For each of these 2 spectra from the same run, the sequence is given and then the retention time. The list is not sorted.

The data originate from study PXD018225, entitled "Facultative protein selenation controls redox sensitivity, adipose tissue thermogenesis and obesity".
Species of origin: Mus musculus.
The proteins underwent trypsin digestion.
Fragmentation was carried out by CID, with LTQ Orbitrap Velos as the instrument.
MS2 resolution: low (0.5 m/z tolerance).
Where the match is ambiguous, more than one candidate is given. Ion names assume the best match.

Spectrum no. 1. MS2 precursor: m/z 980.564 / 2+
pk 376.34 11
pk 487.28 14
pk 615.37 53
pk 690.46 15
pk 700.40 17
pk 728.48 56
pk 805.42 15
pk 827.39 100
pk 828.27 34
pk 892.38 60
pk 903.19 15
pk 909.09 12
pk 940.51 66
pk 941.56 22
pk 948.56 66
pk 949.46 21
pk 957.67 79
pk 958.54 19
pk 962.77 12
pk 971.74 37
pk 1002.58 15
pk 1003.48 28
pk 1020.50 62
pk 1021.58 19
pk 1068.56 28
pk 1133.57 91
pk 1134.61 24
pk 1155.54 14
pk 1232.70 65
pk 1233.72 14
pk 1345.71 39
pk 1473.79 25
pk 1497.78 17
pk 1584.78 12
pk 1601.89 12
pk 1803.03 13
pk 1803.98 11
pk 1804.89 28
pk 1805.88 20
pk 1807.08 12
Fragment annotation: 376.34 -> y(1); 487.28 -> b(2); 615.37 -> b(3); 690.46 -> y(5); 700.40 -> a(4); 728.48 -> b(4); 805.42 -> y(6); 827.39 -> b(5); 828.27 -> b(5) isotope; 892.38 -> y(7); 940.51 -> b(6); 941.56 -> b(6) isotope; 971.74 -> p-H2O(2+); 1002.58 -> y(8)-H2O; 1003.48 -> y(8)-NH3; 1020.50 -> y(8); 1021.58 -> y(8) isotope; 1068.56 -> b(7); 1133.57 -> y(9); 1134.61 -> y(9) isotope; 1155.54 -> b(8); 1232.70 -> y(10); 1233.72 -> y(10) isotope; 1345.71 -> y(11); 1473.79 -> y(12); 1497.78 -> b(12); 1584.78 -> b(13); 1601.89 -> y(13)
What it could be:
- (tmt)-EQQIVIQSS(fo)GGLSK(tmt), 0.90
Elution time: 41.4 minutes

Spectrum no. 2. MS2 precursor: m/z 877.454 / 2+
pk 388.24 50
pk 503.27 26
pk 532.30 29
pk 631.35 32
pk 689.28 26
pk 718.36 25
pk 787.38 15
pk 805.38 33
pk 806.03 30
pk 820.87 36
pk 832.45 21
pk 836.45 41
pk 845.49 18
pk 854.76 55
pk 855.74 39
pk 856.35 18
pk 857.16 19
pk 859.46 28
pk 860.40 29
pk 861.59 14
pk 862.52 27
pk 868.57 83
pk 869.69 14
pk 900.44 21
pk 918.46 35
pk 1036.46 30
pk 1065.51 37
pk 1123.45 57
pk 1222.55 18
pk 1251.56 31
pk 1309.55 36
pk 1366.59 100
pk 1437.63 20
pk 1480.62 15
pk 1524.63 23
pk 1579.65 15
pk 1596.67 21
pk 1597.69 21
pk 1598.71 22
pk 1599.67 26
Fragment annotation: 388.24 -> y(3); 503.27 -> y(4); 532.30 -> b(3); 631.35 -> b(4); 689.28 -> y(6); 718.36 -> b(5); 787.38 -> b(6)-H2O; 805.38 -> b(6); 836.45 -> y(7); 868.57 -> p-H2O(2+); 900.44 -> b(7)-H2O; 918.46 -> b(7); 1036.46 -> y(9); 1065.51 -> b(8); 1123.45 -> y(10); 1222.55 -> y(11); 1251.56 -> b(10); 1309.55 -> y(12); 1366.59 -> b(11); 1437.63 -> y(13); 1480.62 -> b(12); 1579.65 -> b(13)
What it could be:
- (tmt)-SQSVSSLFGEDNVR, 0.99
Elution time: 40.1 minutes